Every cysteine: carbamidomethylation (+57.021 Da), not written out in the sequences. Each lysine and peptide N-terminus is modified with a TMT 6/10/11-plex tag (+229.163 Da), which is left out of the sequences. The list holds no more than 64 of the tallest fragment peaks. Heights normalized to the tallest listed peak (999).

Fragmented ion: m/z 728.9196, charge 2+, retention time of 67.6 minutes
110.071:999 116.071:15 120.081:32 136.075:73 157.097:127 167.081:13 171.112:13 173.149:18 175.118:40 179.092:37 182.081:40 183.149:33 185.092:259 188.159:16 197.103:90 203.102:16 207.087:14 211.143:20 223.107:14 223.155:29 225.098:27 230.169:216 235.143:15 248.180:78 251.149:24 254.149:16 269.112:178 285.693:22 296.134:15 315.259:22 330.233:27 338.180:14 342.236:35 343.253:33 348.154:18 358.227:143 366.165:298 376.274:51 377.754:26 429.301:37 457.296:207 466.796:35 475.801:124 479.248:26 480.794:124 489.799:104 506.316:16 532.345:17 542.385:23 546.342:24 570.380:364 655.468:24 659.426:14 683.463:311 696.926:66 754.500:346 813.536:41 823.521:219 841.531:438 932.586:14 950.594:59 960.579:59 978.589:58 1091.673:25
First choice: QVLIASHLPSY, confident, 99%
Modified residues: only the fixed ones; Precursor error: -2.9 ppm; Matched intensity: 87%; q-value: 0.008; Measured neutral mass: 1455.825 Da; Residues whose order the peaks leave open: none
Matched peaks: 110.071 is immonium H; 136.075 is immonium Y; 157.097 is internal PS-CO; 167.081 is internal PS-H2O; 182.081 is y1; 183.149 is internal LP-CO; 185.092 is internal PS; 197.103 is internal SH-CO; 207.087 is internal SH-H2O; 211.143 is internal LP; 223.155 is internal HL-CO; 225.098 is internal SH; 230.169 is intact tag; 251.149 is internal HL; 269.112 is y2; 296.134 is internal ASH; 330.233 is a1; 338.180 is internal SHL; 348.154 is y3-H2O; 358.227 is b1; 366.165 is y3; 429.301 is a2; 457.296 is b2; 479.248 is y4; 480.794 is b7-H2O²⁺; 489.799 is b7²⁺; 542.385 is a3; 546.342 is b8²⁺; 570.380 is b3; 655.468 is a4; 683.463 is b4; 754.500 is b5; 813.536 is a6; 823.521 is b6-H2O; 841.531 is b6; 950.594 is a7; 960.579 is b7-H2O; 978.589 is b7; 1091.673 is b8

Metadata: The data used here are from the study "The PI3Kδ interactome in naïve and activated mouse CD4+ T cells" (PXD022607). Organism(s): Mus musculus. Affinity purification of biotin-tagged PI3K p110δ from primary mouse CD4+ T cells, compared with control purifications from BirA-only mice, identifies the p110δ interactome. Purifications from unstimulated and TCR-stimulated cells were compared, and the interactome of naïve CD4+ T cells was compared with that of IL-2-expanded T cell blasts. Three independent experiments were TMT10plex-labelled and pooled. Recorded for this sample: material: CD4+ T cell blasts; extract: streptavidin affinity purification; mixed: p110δ-AviTag vs control pull-down, unstimulated vs TCR-stimulated. The enzyme used for digestion was trypsin. The measurements used Q Exactive Plus as the mass spectrometer and HCD for fragmentation.